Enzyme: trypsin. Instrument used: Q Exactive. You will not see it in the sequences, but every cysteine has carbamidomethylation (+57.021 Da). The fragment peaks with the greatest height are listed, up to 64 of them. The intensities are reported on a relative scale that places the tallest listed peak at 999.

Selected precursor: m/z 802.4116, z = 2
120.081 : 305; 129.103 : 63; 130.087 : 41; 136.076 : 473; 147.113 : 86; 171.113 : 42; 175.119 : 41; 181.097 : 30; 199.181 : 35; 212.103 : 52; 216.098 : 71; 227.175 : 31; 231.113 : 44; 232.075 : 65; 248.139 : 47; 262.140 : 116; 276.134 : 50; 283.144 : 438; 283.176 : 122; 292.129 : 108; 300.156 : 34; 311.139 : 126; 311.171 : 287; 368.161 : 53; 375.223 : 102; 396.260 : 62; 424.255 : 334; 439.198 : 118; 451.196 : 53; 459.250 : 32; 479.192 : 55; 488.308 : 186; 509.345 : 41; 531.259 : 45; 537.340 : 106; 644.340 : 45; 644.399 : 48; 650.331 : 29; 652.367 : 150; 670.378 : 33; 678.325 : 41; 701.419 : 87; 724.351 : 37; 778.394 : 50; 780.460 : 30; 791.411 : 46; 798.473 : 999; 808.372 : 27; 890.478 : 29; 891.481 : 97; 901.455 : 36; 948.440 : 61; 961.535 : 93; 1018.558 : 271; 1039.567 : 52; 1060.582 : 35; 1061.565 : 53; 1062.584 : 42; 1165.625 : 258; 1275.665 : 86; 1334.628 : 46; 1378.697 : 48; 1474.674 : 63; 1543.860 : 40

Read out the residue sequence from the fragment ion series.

The precursor, m/z 802.4116 with charge state 2+, has neutral mass 1602.809 Da.

Starting from water plus a proton (19.018), the y series reads from the C-terminus:
y1 147.113: +128.095 = K
y2 262.140: +115.027 = D
y3 375.223: +113.083 = L/I
y4 488.308: +113.085 = L/I
y(n) 644.399: +156.091 = possibly R, or G + V (order not shown)
y(n) 701.419: +57.020 = G
y(n) 798.473: +97.054 = P
y(n) 961.535: +163.062 = Y
y(n) 1018.558: +57.023 = G
y(n) 1165.625: +147.067 = F
From the last y ion to the whole peptide (MH+): 438.19 = a stretch of undetermined residues

b series, reading in from the N-terminus, initial value a proton (1.007):
b2 311.139: +310.132 = possibly F + Y (order not shown)
b3 439.198: +128.059 = Q

Together the steps give [310.132 Da]QFGYPG[156.091 Da]LLDK, with each open stretch written as its mass. Each L may be isoleucine.

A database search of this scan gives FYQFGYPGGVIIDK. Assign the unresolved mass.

FY weighs 310.132, for the gap of 310.132.
GV weighs 156.090, for the gap of 156.091.
The peptide's calculated mass is 1602.808 Da.

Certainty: confident
Assignments: y1 147.113, y2 262.140, y3 375.223, y4 488.308, y6 644.399, y7 701.419, y8 798.473, y9 961.535, y10 1018.558, y11 1165.625, b2 311.139, b3 439.198, y1-18 129.103, y1-17 130.087, y8-18 780.460, y12-18 1275.665, a2 283.144, int II-28 199.181, int PGG 212.103, int II 227.175, int QF-28 248.139, int QF 276.134, int YQ 292.129, int PGGV 311.171, int FGY 368.161, int PGGVI 424.255, int PGGVII 537.340, imm(F) 120.081, imm(Y) 136.076